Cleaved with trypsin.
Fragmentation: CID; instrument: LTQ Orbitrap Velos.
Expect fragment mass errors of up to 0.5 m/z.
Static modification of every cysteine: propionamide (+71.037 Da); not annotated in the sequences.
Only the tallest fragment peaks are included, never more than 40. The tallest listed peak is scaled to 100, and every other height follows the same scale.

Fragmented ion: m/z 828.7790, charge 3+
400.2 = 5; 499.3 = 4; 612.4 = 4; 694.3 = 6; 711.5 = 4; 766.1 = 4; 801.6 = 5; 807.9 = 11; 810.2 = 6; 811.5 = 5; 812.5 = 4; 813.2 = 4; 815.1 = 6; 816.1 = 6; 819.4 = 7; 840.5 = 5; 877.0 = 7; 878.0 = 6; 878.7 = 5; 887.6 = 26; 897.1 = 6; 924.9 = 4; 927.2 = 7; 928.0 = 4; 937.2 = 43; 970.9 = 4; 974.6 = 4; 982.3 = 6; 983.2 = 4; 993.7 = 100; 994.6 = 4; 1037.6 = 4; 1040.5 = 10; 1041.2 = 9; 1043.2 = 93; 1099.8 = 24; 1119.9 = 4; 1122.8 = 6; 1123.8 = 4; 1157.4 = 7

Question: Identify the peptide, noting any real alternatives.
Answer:
* NGDIVIVDGASGTVIVSPDADTLKK, probability 99%

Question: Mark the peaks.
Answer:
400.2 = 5 b4; 499.3 = 4 b5; 612.4 = 4 b6; 694.3 = 6 ?; 711.5 = 4 b7; 766.1 = 4 ?; 801.6 = 5 y16++; 807.9 = 11 ?; 810.2 = 6 ?; 811.5 = 5 ?; 812.5 = 4 ?; 813.2 = 4 ?; 815.1 = 6 ?; 816.1 = 6 ?; 819.4 = 7 ?; 840.5 = 5 ?; 877.0 = 7 ?; 878.0 = 6 ?; 878.7 = 5 ?; 887.6 = 26 y8 or y18++; 897.1 = 6 ?; 924.9 = 4 ?; 927.2 = 7 ?; 928.0 = 4 ?; 937.2 = 43 y19++; 970.9 = 4 ?; 974.6 = 4 y9; 982.3 = 6 ?; 983.2 = 4 ?; 993.7 = 100 y20++; 994.6 = 4 ?; 1037.6 = 4 ?; 1040.5 = 10 b22-H2O++ or b22-NH3++; 1041.2 = 9 ?; 1043.2 = 93 y21++; 1099.8 = 24 y22++; 1119.9 = 4 ?; 1122.8 = 6 ?; 1123.8 = 4 ?; 1157.4 = 7 ?

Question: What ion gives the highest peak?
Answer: m/z 993.7: y20++, the last 20 residues (IVDGASGTVIVSPDADTLKK), charge 2+.